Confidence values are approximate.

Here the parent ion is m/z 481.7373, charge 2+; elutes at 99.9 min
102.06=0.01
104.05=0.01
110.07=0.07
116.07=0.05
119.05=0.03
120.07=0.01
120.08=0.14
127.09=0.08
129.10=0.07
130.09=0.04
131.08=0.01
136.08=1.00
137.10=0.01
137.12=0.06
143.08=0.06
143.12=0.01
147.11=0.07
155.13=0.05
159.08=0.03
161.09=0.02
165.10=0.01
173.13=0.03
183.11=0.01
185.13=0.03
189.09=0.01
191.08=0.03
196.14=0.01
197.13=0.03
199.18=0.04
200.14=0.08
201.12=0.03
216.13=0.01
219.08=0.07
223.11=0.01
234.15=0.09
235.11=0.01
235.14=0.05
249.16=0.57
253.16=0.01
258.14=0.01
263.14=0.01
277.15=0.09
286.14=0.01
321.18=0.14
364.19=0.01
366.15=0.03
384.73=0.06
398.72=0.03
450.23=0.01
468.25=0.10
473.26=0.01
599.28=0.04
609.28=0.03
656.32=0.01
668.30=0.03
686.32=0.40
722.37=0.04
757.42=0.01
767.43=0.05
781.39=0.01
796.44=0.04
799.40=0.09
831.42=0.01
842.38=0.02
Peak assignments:
  147.11 y1 +K
  234.15 y2 +S
  321.18 y3 +S
  468.25 y4 +F
  599.28 y5 +M
  686.32 y6 +S
  799.40 y7 +L
  277.15 b2 +YL
  364.19 b3 +S
  129.10 y1-H2O
  130.09 y1-NH3
  216.13 y2-H2O
  450.23 y4-H2O
  668.30 y6-H2O
  781.39 y7-H2O
  249.16 a2
  173.13 int. LS-CO
  183.11 int. LS-H2O
  191.08 int. SM-CO
  201.12 int. LS
  219.08 int. SM
  235.11 int. FS
  366.15 int. SMF
  104.05 imm. M
  120.08 imm. F
  136.08 imm. Y
Peptide: YLSMFSSK
How sure: almost certain, 99%
Modifications: none
Elemental formula: C44H67N9O13S
Theoretical neutral mass: 961.4579 Da
Bond coverage: 7 of 7
Protein match: Coronin-1A (CORO1A, P31146)
Protein positions: 306-313
Measured neutral mass: 961.460 Da

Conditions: Material from Homo sapiens was analysed. Recorded for this sample: material: formalin-fixed paraffin-embedded tumor tissue; clinical group: diffuse large B-cell lymphoma; mixed: patient tumor and super-SILAC cell line standard; extract: tryptic peptides, strong anion exchange fractionation. Fragmentation | HCD.